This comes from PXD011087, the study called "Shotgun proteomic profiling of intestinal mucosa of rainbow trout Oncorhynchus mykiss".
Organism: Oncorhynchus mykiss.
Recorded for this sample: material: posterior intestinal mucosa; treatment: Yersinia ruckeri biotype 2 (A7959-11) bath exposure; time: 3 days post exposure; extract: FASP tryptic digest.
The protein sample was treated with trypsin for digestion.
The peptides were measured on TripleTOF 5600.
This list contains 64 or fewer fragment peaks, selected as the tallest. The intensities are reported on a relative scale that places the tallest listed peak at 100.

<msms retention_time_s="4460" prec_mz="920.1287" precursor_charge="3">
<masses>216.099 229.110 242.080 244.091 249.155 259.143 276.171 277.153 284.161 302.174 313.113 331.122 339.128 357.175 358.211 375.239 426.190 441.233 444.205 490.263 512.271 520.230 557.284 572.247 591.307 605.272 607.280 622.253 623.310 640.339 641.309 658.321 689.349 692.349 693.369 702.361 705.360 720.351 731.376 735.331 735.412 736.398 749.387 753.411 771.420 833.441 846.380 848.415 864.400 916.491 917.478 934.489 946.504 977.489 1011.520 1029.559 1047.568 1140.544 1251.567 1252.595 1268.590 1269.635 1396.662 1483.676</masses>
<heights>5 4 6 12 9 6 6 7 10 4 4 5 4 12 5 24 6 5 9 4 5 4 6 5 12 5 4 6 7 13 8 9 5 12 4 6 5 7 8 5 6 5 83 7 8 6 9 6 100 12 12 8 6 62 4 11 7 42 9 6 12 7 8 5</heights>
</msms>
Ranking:
  TLSLNEIYLLDSGAQYIDGTTDVTR, 99%
Chemical formula: C120H192N30O44; Error: -2.4 ppm; Matched intensity: 77%; Cleavages seen: 16 of 24; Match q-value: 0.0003; Precursor neutral mass: 2757.364 Da; Order not fixed by the main ion series: T1-S3, L4-I7, L10-D11, G13-A14, T24-R25
Assignments:
864.400: y8
749.387: y7
977.489: y9
1140.544: y10
375.239: y3
640.339: b6-18
591.307: y5
692.349: y6
917.478: b8-17
916.491: b8-18
1268.590: y11
357.175: internal LNE
244.091: internal NE
1029.559: b9-18
284.161: b3-18
1251.567: y11-17
444.205: internal SLNE
846.380: y8-18
934.489: b8
771.420: b7
731.376: y7-18
1396.662: y13
641.309: b6-17
277.153: internal IY
753.411: b7-18
1047.568: b9
259.143: y2-17
276.171: y2
331.122: internal DSGA
358.211: y3-17
216.099: internal SGA
1483.676: y14
512.271: b5-17
490.263: y4
302.174: b3